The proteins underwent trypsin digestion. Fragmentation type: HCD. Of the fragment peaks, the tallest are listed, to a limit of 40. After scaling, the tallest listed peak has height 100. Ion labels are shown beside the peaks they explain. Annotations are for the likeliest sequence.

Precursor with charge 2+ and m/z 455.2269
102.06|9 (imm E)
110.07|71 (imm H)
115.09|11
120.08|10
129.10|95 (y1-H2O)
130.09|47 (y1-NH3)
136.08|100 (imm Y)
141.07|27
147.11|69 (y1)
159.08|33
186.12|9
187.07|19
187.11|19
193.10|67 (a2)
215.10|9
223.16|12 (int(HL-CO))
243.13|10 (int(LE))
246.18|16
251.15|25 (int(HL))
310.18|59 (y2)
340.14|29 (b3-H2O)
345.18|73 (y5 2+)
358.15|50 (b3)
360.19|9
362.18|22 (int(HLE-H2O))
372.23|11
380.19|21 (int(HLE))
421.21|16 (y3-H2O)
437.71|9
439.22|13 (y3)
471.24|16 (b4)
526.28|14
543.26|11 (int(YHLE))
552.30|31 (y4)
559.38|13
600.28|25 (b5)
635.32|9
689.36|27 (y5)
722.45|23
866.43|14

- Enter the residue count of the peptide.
  Residue count: 7.

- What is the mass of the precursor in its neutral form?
  M = (m/z − 1.00728) × 2 = 908.439 Da.

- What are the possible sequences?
  GYHLEYK, 99%

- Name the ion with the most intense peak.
  m/z: 136.08 | Ion: imm Y | Description: the immonium ion of tyrosine

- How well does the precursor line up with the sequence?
  Calc. m/z 455.2269, error 0.0 ppm.

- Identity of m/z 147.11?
  What appears at m/z 147.11 is y1, namely the last residue (K), charge 1+.

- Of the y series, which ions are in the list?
  y1, y2, y3, y4 and y5.